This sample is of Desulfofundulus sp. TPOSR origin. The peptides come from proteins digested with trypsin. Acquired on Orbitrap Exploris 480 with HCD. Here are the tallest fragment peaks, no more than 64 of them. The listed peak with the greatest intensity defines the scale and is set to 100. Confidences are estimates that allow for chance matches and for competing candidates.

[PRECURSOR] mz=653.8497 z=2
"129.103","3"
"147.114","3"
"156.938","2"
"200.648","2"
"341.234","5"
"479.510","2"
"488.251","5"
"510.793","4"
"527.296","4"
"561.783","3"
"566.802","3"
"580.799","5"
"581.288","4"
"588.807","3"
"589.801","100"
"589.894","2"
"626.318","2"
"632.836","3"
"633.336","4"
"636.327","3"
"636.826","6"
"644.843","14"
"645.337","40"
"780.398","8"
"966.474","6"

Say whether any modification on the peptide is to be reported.
None to report.

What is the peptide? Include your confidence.
IARGEYREGQK - near certain

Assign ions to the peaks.
147.11 (y1 +K) | 780.40 (y6) | 966.47 (y8 +GE) | 561.78 (y9²⁺ +R) | 341.23 (b3 +IAR) | 527.30 (b5 +GE) | 488.25 (b8²⁺ +YRE) | 580.80 (b10²⁺ +GQ) | 129.10 (y1-H2O) | 644.84 (parent-H2O²⁺) | 645.34 (parent-NH3²⁺)

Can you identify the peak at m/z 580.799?
The peak at m/z 580.799 is the ion b10²⁺, which here means the first 10 residues (IARGEYREGQ), charge 2+.

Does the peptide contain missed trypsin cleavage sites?
2 skipped, after R3 and R7.